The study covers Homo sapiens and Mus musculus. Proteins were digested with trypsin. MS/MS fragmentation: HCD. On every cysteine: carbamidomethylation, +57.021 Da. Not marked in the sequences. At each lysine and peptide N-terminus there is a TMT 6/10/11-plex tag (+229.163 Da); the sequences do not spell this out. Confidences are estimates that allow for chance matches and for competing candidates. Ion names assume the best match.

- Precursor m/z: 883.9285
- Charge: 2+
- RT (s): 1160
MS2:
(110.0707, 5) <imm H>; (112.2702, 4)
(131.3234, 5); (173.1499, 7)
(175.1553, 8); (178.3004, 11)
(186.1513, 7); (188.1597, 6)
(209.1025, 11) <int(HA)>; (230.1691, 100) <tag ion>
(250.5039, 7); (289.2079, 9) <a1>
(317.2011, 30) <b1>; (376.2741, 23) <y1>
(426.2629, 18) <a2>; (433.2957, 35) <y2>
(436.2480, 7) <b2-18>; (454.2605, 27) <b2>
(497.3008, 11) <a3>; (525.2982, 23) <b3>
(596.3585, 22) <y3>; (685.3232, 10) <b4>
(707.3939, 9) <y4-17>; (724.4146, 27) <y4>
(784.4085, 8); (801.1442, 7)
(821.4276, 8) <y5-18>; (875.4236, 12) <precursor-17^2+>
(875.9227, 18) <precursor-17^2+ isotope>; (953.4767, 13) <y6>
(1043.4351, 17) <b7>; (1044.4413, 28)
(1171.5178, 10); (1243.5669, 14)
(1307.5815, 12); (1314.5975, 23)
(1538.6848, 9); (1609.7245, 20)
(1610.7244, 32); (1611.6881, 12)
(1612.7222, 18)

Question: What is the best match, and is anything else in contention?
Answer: SHACENDQYGK
Confidence: 99%

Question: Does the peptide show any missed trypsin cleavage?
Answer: Zero missed sites.

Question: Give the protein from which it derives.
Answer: Prolow-density lipoprotein receptor-related protein 1 (LRP1, Q07954, Homo sapiens), residues 475 to 485 (other genes whose proteins hold it: 1).

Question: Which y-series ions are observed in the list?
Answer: y1, y2, y3, y4 and y6.

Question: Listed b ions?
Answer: b1, b2, b3, b4 and b7.